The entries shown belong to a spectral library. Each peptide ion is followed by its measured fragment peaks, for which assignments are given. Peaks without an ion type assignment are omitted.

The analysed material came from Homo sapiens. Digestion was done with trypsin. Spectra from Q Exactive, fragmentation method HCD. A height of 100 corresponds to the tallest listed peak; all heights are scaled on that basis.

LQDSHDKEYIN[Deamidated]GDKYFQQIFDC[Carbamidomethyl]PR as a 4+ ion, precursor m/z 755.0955
110.071; 50 = immonium H
112.087; 13 = immonium R-NH3
120.080; 100 = immonium F
133.043; 10 = immonium C(cam)
136.075; 77 = immonium Y
158.092; 20 = y1-NH3
175.118; 38 = y1
225.097; 13 = internal SH
225.123; 10 = b2-NH3
235.107; 25 = internal FD-CO
242.150; 27 = b2
253.092; 12 = internal HD
255.144; 25 = y2-NH3
263.101; 26 = internal FD
272.171; 16 = y2
416.175; 10 = internal N[Deamidated]GDK
432.201; 61 = y3
455.150; 9 = internal DSHD
477.222; 10 = b8^2+
547.228; 22 = y4
558.750; 17 = b9^2+
615.293; 21 = b10^2+
672.802; 14 = b11^2+
694.294; 87 = y5
696.293; 16 = b6
775.374; 11 = b19^3+
807.377; 37 = y6
837.385; 18 = y13^2+
886.389; 10 = y14-NH3^2+
894.902; 44 = y14^2+
918.416; 14 = y7-NH3
926.080; 15 = y22^3+
935.433; 36 = y7
951.439; 13 = y15^2+
953.424; 10 = b8
1063.498; 17 = y8
1116.484; 11 = b9
1210.559; 24 = y9
1373.625; 12 = y10
P(correct): 0.99

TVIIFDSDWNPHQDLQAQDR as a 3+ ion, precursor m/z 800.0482
110.071; 17 = immonium H
120.080; 20 = immonium F
159.091; 17 = immonium W
173.128; 100 = a2
175.118; 19 = y1
199.180; 24 = internal II-CO
201.123; 95 = b2
207.125; 4 = internal PH-CO
227.175; 13 = internal II
233.164; 5 = internal IF-CO
235.119; 15 = internal PH
261.159; 3 = internal IF
263.102; 7 = internal FD
266.123; 3 = internal HQ
290.146; 2 = y2
296.197; 3 = b3-H2O
300.081; 3 = internal DSD-H2O
301.129; 3 = internal WN
314.206; 45 = b3
318.093; 2 = internal DSD
381.151; 2 = internal HQD
399.295; 3 = a4
418.203; 3 = y3
427.290; 14 = b4
465.161; 4 = internal FDSD
478.203; 4 = internal PHQD
489.239; 8 = y4
555.766; 9 = y9^2+
574.356; 3 = b5
604.292; 17 = y10^2+
617.304; 5 = y5
695.649; 2 = y17^3+
730.382; 16 = y6
733.343; 17 = y18^3+
754.351; 9 = y12^2+
811.872; 5 = y13^2+
845.410; 13 = y7
855.384; 13 = y14^2+
912.893; 27 = y15^2+
956.436; 4 = y8-NH3
973.466; 18 = y8
977.920; 4 = y16-NH3^2+
986.428; 71 = y16^2+
1034.466; 4 = y17-NH3^2+
1042.973; 40 = y17^2+
1099.519; 31 = y18^2+
1110.525; 7 = y9
1191.557; 3 = b10
1207.577; 35 = y10
1321.622; 5 = y11
P(correct): 0.99